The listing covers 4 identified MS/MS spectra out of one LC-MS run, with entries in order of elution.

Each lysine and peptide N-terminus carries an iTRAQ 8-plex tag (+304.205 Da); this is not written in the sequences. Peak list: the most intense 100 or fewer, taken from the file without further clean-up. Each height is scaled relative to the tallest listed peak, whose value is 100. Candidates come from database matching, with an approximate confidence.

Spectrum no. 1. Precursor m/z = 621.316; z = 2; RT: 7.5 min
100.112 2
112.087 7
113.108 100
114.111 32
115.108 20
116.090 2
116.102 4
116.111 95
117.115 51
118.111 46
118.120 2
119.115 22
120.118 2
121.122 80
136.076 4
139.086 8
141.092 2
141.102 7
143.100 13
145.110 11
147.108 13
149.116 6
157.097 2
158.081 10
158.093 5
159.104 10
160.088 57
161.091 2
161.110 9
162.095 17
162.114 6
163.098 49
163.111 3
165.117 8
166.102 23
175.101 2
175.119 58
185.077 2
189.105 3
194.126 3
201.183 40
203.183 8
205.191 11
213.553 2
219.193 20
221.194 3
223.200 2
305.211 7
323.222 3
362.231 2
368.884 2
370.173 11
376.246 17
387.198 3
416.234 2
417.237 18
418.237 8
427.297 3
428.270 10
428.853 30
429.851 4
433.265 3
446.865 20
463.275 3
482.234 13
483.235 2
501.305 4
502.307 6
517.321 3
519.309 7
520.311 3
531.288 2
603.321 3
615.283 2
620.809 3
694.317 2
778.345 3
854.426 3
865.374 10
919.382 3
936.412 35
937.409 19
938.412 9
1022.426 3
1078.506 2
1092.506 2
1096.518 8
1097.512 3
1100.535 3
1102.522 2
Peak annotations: y1 175.119; y3 387.198; y5 615.283; y6 778.345; y7 865.374; b1 376.246; b2 463.275; b5 854.426; y1-NH3 158.093; y3-NH3 370.173; precursor++ 620.809; Imm-R-NH3 112.087; Imm-Y 136.076; cleaved tag 305.211; reporter ion 113.108; reporter ion 114.111; reporter ion 115.108; reporter ion 116.102; reporter ion 116.111; reporter ion 117.115; reporter ion 118.111; reporter ion 118.120; reporter ion 119.115; reporter ion 120.118; reporter ion 121.122
Assignment: ASYNNPDR picked at isotope +1
Match confidence: confident
Formula: C45[13C]7H81N16[15N]O18
Theoretical neutral mass: 1239.6151 Da
Cleavages seen: 5 of 7

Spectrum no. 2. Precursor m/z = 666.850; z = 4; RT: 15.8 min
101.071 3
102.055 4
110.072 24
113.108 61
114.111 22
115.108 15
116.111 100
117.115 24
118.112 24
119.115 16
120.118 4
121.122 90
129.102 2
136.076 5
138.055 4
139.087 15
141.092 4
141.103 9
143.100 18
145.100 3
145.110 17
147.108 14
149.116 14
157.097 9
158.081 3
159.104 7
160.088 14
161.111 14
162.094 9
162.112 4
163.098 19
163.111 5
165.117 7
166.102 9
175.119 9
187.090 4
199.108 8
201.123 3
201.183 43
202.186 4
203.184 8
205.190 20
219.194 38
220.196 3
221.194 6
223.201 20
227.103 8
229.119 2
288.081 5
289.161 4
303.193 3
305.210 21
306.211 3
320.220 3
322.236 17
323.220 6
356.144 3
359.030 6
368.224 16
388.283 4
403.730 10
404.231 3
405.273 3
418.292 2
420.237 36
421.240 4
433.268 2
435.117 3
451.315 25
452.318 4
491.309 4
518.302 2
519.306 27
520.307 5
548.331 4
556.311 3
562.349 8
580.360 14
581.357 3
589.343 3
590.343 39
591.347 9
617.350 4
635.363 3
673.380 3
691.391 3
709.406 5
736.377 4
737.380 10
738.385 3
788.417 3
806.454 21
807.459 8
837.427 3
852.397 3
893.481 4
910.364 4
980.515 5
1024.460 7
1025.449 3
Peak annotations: y1 451.315; y2 580.360; y3 709.406; y4 806.454; y4++ 403.730; y5 893.481; y6 980.515; b1 420.237; b2 519.306; b3 590.343; b4 737.380; b5 852.397; b7 1024.460; y3-H2O 691.391; b4-CH4SO 673.380; a2 491.309; a3 562.349; N(+0.98)GD internal 288.081; PEE internal 356.144; M(+15.99)N(+0.98)GD internal 435.117; DKS-H2O internal 617.350; DKS internal 635.363; Imm-E 102.055; cleaved tag 305.210; reporter ion 113.108; reporter ion 114.111; reporter ion 115.108; reporter ion 116.111; reporter ion 117.115; reporter ion 118.112; reporter ion 119.115; reporter ion 120.118; reporter ion 121.122; cleaved tag M+1 306.211; y4++ M+1 404.231; b1 M+1 421.240; y1 M+1 452.318; b2 M+1 520.307; b3 M+1 591.347; b4 M+1 738.385; y4 M+1 807.459
Assignment: DVAM(+15.99)N(+0.98)GDIDKSSPEEK
Match confidence: confident
Formula: C91[13C]21H186N27[15N]3O41S
Theoretical neutral mass: 2663.3728 Da
Cleavages seen: 12 of 15

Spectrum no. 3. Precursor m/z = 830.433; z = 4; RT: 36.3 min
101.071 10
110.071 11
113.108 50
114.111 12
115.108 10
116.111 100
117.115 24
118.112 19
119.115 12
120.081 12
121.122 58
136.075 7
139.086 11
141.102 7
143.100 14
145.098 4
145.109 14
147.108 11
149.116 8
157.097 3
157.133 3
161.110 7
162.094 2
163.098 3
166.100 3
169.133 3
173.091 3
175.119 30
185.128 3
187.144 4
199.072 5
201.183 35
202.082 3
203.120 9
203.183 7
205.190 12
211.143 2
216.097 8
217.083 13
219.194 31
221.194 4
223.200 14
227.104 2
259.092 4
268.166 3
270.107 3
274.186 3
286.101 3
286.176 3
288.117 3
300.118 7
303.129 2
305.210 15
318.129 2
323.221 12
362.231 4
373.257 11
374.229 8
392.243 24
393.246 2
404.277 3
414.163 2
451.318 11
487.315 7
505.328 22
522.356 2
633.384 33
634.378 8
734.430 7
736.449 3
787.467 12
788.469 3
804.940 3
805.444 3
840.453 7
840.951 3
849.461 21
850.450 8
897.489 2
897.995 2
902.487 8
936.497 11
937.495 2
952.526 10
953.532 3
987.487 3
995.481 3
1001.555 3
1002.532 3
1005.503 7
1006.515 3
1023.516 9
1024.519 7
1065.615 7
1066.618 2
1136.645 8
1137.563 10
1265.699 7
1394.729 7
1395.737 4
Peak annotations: y1 175.119; y3 736.449; y5 952.526; y6 1065.615; y7 1136.645; y8 1265.699; y9 1394.729; y11++ 804.940; y12++ 840.453; b1 392.243; b2 505.328; b3 633.384; b4 734.430; b5 849.461; b6 936.497; b7 1023.516; b8 1137.563; b2-H2O 487.315; b7-H2O 1005.503; TAL-H2O internal 268.166; DTA-H2O internal 270.107; TAL internal 286.176; DTA internal 288.117; TDT-H2O internal 300.118; SNT internal 303.129; TDT internal 318.129; Imm-Q 101.071; cleaved tag 305.210; reporter ion 113.108; reporter ion 114.111; reporter ion 115.108; reporter ion 116.111; reporter ion 117.115; reporter ion 118.112; reporter ion 119.115; reporter ion 121.122; b1 M+1 393.246; y11++ M+1 805.444; y12++ M+1 840.951; b6 M+1 937.495; y5 M+1 953.532; b7-H2O M+1 1006.515; b7 M+1 1024.519; y6 M+1 1066.618; y9 M+1 1395.737
Assignment: SLQTDSSNTDTALATLEEALSEKER picked at isotope +1
Match confidence: confident
Formula: C124[13C]14H233N37[15N]2O54
Theoretical neutral mass: 3316.7095 Da
Cleavages seen: 17 of 24

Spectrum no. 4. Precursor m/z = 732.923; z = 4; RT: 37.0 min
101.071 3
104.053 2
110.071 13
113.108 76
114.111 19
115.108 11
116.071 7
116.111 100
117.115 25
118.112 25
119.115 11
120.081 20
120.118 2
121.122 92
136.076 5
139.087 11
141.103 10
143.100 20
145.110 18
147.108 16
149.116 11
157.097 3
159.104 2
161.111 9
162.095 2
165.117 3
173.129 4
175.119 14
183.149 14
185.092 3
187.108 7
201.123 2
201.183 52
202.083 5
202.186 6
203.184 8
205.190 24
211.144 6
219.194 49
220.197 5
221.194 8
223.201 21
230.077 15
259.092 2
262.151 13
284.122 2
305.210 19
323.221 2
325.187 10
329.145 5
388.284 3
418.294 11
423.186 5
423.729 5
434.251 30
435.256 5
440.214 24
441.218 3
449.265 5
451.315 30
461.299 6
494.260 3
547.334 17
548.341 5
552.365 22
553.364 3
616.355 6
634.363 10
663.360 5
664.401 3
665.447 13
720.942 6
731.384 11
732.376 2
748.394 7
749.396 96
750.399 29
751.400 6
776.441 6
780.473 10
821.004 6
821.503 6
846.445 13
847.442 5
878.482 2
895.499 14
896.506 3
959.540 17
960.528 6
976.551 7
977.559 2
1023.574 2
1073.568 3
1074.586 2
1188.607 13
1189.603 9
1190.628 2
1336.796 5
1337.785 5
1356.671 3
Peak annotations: y1 451.315; y2 552.365; y3 665.447; y4 780.473; y5 895.499; y6++ 664.401; y7++ 720.942; y9++ 821.004; b1 434.251; b2 547.334; b3 634.363; b4 749.396; b5 846.445; b6 959.540; b7 1073.568; b8 1188.607; b14++ 1074.586; y5-NH3 878.482; y12-NH3++ 976.551; b3-H2O 616.355; b10-H2O 1356.671; PLN internal 325.187; NDV internal 329.145; DPLN internal 440.214; KDD internal 663.360; IKDD internal 776.441; cleaved tag 305.210; reporter ion 113.108; reporter ion 114.111; reporter ion 115.108; reporter ion 116.111; reporter ion 117.115; reporter ion 118.112; reporter ion 119.115; reporter ion 120.118; reporter ion 121.122; b1 M+1 435.256; DPLN internal M+1 441.218; b2 M+1 548.341; y2 M+1 553.364; b4 M+1 750.399; b4 M+2 751.400; y9++ M+1 821.503; b5 M+1 847.442; y5 M+1 896.506; b8 M+1 1189.603
Assignment: ELSDPLNDVSLIKDDLTK picked at isotope +1
Match confidence: confident
Formula: C108[13C]21H219N30[15N]3O42
Theoretical neutral mass: 2926.6631 Da
Cleavages seen: 16 of 17

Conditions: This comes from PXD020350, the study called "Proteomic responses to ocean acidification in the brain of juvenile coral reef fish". Origin (species): Acanthochromis polyacanthus. The sample was digested using trypsin. These spectra were measured on Q Exactive HF.